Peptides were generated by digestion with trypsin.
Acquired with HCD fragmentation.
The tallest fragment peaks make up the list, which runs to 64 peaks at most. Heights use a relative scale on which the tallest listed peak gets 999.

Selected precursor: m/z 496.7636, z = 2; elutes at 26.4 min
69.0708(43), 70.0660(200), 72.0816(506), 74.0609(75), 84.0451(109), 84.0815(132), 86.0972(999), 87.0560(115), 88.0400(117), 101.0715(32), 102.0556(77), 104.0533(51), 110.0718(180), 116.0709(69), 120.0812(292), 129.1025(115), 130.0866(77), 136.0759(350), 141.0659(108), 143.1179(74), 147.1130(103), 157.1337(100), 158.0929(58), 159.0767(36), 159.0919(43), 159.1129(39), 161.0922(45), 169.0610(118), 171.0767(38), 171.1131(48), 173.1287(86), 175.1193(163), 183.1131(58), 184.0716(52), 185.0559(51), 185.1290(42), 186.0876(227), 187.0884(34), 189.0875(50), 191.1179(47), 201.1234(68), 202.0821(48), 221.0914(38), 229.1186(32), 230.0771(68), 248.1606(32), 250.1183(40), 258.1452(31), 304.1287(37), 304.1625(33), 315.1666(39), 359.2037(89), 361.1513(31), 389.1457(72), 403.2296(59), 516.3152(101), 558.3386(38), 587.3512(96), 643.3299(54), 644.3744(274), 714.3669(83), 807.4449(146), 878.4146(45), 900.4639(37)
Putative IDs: {"ANYGALVER": 0.99}
Modifications: none; Chemical formula: C43H69N13O14; Theoretical neutral mass: 991.5087 Da; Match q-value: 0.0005; Observed mass: 991.513 Da; Order not fixed by the main ion series: A1-N2
What each peak is: 175.1193 y1, 304.1625 y2, 403.2296 y3, 516.3152 y4, 587.3512 y5, 644.3744 y6, 807.4449 y7, 186.0876 b2, 169.0610 b2-NH3, 389.1457 b4-NH3, 158.0929 a2, 157.1337 int(AL-CO), 185.1290 int(AL), 201.1234 int(VE-CO), 221.0914 int(YG), 229.1186 int(VE), 72.0816 imm. V, 84.0451 imm. E-H2O, 86.0972 imm. L/I, 87.0560 imm. N, 102.0556 imm. E, 136.0759 imm. Y